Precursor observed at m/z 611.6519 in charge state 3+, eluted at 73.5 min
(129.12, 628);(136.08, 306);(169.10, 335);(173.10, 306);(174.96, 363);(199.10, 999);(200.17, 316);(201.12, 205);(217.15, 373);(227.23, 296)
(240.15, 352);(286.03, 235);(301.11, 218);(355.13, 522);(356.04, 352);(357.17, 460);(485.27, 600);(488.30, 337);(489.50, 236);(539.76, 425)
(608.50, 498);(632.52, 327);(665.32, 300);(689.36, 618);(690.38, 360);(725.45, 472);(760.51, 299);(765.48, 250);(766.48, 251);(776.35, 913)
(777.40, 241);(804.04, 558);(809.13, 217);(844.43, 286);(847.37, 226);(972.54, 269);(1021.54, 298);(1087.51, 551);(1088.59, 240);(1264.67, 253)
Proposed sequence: TDPAALTEEEINKFVR
Chance of being right: 90%
Could also be: none in contention
Mods: none | Elemental formula: C80H129N21O28 | Theoretical neutral mass: 1831.9316 Da | Intensity explained: 28% | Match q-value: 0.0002 | Taxon: Xenopus laevis | Order taken from the database: T1-D2, T7-E10, I11-V15
Peaks accounted for: 174.96 y1, 776.35 y6, 1264.67 y10, 632.52 y10++, 689.36 y11++, 760.51 y13++, 809.13 y14++, 539.76 y14+++, 217.15 b2, 286.03 a3, 777.40 y6 13C

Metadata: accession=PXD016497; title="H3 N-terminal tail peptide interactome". The analysed material came from Xenopus laevis. Sample details: material: egg extract; extract: biotinylated H3.3 N-terminal tail peptide pull-down, streptavidin beads. Proteolytic enzyme: trypsin. Instrument: Orbitrap Fusion, HCD. Low-resolution MS/MS; allow 0.5 m/z on fragment masses.